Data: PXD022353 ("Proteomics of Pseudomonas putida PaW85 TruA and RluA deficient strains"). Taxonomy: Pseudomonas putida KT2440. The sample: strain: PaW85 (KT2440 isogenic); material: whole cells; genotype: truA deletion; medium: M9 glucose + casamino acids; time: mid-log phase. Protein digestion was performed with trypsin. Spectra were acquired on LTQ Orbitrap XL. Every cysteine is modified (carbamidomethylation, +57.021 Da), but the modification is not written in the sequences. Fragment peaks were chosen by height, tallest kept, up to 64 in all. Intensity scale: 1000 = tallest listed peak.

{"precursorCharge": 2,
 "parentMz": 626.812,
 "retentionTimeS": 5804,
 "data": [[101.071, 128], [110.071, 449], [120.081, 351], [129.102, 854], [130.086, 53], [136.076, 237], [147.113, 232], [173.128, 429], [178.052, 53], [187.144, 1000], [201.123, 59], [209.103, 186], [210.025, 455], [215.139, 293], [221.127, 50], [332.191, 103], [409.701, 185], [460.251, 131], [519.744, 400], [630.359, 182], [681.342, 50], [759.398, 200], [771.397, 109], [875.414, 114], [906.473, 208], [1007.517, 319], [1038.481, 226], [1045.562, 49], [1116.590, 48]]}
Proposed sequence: TLYGHMQGFAK
Conf.: secure
Matched intensity: 65%
Bond coverage: 5 of 10
Measured neutral mass: 1251.609 Da
Order not shown by the fragments: T1-L2, M6-A10
Explained peaks: 101.071 is Imm-Q; 110.071 is Imm-H; 120.081 is Imm-F; 129.102 is y1-H2O; 130.086 is y1-NH3; 136.076 is Imm-Y; 147.113 is y1; 187.144 is a2; 201.123 is y2-NH3; 215.139 is b2; 409.701 is y7++; 519.744 is y9++; 681.342 is y6; 875.414 is y8; 1038.481 is y9
Apparently also in the isolation window: SLKEGQQVTFEAVQGQK (3+), giving 332.191 is y3; 460.251 is y4; 630.359 is y6; 759.398 is y7; 771.397 is b7; 906.473 is y8; 1007.517 is y9